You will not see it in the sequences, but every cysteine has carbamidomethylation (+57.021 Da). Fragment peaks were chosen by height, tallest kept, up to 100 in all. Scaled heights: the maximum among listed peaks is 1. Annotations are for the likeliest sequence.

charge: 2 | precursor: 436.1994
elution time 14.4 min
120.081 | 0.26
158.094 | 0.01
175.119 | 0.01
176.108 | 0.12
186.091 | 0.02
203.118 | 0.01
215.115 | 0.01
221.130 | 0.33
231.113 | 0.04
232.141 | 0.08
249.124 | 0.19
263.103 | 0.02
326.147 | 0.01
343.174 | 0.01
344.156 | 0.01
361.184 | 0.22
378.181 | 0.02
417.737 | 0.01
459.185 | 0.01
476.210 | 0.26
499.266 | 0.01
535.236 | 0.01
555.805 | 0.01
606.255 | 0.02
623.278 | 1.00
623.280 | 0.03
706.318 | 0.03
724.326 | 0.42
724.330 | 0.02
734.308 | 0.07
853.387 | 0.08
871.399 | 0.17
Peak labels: 175.119 (y1+), 232.141 (y2+), 361.184 (y3+), 476.210 (y4+), 623.278 (y5+), 724.326 (y6+), 249.124 (b2+), 158.094 (y1-NH3+), 215.115 (y2-NH3+), 343.174 (y3-H2O+), 344.156 (y3-NH3+), 459.185 (y4-NH3+), 606.255 (y5-NH3+), 706.318 (y6-H2O+), 231.113 (b2-H2O+), 378.181 (b3-H2O+), 221.130 (a2+), 871.399 (precursor+), 263.103 (internal FD), 120.081 (Imm-F)
Likeliest peptide: FTFDEGR [almost certain]
PTMs: none; Formula: C39H54N10O13; Calculated monoisotopic mass: 870.3872 Da; Neutral mass: 870.384 Da; Order taken from the database: none

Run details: Species: Penaeus vannamei. Experimental condition: material: hemolymph. The proteins underwent trypsin digestion. Analysis was carried out on TripleTOF 5600.